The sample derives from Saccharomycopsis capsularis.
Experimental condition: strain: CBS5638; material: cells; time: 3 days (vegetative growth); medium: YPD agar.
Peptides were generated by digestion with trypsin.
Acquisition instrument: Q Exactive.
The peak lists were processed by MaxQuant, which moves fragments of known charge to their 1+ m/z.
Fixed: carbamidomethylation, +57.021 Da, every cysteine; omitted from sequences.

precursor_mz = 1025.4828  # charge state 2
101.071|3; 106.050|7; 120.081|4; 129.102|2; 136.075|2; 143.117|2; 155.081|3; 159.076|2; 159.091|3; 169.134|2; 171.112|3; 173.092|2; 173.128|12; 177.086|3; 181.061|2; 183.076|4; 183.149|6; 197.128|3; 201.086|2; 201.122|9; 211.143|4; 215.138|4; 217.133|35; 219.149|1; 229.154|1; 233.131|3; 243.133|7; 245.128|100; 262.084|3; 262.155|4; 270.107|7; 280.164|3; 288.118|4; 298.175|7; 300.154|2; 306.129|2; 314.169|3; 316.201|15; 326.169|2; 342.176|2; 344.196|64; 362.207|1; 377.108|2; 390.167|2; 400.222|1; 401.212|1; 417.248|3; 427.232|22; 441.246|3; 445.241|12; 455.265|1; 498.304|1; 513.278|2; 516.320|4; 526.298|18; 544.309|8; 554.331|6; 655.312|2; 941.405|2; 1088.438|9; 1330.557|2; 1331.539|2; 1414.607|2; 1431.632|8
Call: TVPFVPISGWNGDNM[Oxidation]IEAS 85%
Monoisotopic mass: 2048.9513 Da; Intensity explained: 43%
Annotated peaks: 106.050: y_1, 177.086: y_2, 306.129: y_3, 201.122: b_2, 298.175: b_3, 445.241: b_4, 544.309: b_5, 159.076: y_2-H2O, 288.118: y_3-H2O, 280.164: b_3-H2O, 427.232: b_4-H2O, 526.298: b_5-H2O, 173.128: a_2, 417.248: a_4, 516.320: a_5, 314.169: internal IEA, 344.196: internal VPF, 377.108: internal DNM[Oxidation], 390.167: internal M[Oxidation]IE, 441.246: internal PFVP, 554.331: internal PFVPI, 120.081: F immonium, 159.091: W immonium